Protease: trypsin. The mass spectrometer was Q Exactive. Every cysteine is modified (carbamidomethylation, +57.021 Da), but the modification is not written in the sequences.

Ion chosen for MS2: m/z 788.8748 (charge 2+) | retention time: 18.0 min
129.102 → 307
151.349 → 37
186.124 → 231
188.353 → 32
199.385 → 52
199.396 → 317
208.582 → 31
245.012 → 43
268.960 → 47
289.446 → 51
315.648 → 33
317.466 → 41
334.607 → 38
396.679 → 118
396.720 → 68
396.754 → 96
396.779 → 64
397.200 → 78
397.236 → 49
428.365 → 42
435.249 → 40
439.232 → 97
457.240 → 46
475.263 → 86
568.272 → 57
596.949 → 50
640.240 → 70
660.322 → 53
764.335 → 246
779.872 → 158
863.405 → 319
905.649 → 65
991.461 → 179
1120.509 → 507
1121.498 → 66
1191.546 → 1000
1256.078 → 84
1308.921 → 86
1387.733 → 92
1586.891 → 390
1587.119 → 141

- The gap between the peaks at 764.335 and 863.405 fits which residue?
  The separation is 99.070, consistent with valine (V) at residue mass 99.068.

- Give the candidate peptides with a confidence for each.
  1. EAGKAEQVCEAQTR (99%)

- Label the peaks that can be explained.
  186.124  internal-GK
439.232  b5-H2O
457.240  b5
475.263  y4
568.272  b6-H2O
660.322  y11 2+
764.335  y6
779.872  precursor-H2O 2+
863.405  y7
991.461  y8
1120.509  y9
1191.546  y10

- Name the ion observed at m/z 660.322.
  Ion: y11 2+. m/z: 660.322. Corresponds to the last 11 residues (KAEQVCEAQTR), charge 2+.